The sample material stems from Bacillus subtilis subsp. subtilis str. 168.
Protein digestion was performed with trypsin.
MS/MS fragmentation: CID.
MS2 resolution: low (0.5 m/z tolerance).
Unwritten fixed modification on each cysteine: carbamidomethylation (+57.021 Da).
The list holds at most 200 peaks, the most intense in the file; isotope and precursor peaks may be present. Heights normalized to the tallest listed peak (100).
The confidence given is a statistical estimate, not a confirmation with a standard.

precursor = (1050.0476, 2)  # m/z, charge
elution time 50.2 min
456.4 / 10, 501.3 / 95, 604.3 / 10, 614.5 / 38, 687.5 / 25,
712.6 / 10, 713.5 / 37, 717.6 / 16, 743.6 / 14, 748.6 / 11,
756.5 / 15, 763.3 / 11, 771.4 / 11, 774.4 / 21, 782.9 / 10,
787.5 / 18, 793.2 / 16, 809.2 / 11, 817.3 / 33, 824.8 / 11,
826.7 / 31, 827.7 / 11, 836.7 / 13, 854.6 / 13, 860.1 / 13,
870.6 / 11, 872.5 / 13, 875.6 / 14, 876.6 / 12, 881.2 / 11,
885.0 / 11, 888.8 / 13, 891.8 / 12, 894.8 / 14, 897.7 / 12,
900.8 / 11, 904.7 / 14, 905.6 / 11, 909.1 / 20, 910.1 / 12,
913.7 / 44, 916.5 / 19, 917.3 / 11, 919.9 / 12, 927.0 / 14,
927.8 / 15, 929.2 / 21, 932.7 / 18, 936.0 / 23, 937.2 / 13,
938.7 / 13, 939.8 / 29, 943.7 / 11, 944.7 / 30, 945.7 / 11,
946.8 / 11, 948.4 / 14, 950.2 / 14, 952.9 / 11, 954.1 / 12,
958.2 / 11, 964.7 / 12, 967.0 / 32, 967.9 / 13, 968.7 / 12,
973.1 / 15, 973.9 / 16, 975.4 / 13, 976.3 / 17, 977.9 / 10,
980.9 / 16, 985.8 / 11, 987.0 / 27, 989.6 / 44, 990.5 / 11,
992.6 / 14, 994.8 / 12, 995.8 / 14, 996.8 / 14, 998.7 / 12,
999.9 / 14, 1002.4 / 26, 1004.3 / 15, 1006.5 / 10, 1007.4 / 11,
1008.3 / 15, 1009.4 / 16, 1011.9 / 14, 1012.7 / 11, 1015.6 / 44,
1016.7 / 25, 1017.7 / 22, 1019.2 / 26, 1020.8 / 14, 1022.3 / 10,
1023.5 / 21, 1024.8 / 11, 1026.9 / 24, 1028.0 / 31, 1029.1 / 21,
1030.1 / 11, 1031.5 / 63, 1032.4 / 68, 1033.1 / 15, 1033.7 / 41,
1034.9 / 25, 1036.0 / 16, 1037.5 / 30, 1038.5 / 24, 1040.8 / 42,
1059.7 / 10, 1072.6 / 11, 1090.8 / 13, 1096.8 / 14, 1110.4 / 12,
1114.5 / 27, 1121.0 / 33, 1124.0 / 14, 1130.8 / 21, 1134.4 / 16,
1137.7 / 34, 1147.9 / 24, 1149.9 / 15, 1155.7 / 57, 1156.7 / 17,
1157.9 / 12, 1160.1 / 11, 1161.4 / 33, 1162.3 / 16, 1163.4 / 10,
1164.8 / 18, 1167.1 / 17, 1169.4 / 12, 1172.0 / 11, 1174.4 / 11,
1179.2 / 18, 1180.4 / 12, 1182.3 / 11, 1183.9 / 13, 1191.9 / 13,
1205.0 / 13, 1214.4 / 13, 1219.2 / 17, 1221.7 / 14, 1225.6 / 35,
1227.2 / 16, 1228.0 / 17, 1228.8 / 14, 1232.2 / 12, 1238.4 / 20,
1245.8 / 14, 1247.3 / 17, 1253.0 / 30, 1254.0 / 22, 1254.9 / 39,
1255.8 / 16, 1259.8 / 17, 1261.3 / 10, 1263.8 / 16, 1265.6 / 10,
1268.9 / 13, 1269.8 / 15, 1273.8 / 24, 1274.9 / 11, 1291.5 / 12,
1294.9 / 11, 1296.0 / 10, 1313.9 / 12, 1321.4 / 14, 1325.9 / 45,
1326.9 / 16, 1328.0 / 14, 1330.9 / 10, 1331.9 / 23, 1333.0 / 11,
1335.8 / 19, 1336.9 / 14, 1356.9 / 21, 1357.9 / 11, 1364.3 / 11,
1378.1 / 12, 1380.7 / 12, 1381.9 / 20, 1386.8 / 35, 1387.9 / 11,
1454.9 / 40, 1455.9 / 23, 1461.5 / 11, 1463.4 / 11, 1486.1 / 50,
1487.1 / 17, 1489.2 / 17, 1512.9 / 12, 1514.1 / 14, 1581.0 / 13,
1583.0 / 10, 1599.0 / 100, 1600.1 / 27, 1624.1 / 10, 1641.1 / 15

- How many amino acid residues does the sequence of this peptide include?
  Residue count: 20.

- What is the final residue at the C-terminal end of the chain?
  Arginine (R).

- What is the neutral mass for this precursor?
  Using (m/z − 1.00728) × 2, the mass is 2098.081 Da.

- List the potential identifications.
  1. GGISAMKEAVDTLIVIPNDR | secure, 99%

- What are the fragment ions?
  501.3 = y4, 614.5 = y5 +I, 713.5 = y6 +V, 826.7 = y7 +I, 939.8 = y8 +L, 1040.8 = y9 +T, 1155.7 = y10 +D, 1254.9 = y11 +V, 1325.9 = y12 +A, 1454.9 = y13 +E, 1583.0 = y14 +K, 774.4 = b8, 944.7 = b10 +AV, 1059.7 = b11 +D, 1273.8 = b13 +TL, 1386.8 = b14 +I, 1486.1 = b15 +V, 1599.0 = b16 +I, 756.5 = b8-H2O, 1581.0 = b16-H2O, 827.7 = y7 isotope, 945.7 = b10 isotope, 1156.7 = y10 isotope, 1274.9 = b13 isotope, 1326.9 = y12 isotope, 1387.9 = b14 isotope, 1455.9 = y13 isotope, 1487.1 = b15 isotope, 1600.1 = b16 isotope

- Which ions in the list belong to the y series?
  y4, y5, y6, y7, y8, y9, y10, y11, y12, y13 and y14.

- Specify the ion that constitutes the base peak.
  m/z 1599.0 is b16: the first 16 residues (GGISAMKEAVDTLIVI), charge 1+.

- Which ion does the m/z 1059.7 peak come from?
  m/z 1059.7 is labelled b11, which refers to the first 11 residues (GGISAMKEAVD), charge 1+.